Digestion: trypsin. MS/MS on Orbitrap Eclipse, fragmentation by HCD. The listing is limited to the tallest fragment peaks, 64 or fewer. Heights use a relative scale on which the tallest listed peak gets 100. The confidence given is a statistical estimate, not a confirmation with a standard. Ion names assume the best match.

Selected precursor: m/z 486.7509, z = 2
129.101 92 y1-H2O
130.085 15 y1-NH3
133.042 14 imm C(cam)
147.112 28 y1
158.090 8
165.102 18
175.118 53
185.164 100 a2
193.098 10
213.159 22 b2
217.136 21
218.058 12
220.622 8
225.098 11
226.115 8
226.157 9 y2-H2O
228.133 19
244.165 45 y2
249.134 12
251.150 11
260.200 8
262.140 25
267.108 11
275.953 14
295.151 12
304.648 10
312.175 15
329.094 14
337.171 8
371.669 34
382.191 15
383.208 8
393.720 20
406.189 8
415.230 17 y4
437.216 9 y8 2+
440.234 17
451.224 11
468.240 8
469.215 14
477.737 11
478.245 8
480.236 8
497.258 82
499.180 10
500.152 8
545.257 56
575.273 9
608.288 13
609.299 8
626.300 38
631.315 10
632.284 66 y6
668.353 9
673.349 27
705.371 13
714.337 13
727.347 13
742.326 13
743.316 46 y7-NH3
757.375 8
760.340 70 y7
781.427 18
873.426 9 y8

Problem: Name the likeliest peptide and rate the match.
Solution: VIQGC[+57.0215]GNPK
Reliability: very high

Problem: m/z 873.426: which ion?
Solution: The signal at m/z 873.426 corresponds to y8, namely the last 8 residues (IQGCGNPK), charge 1+.

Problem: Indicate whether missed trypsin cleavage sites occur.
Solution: No missed cleavages.

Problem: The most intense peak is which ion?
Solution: Ion: a2. m/z: 185.164. Corresponds to the first 2 residues (VI), charge 1+, minus CO.

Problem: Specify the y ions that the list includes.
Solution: y1, y2, y4, y6, y7 and y8.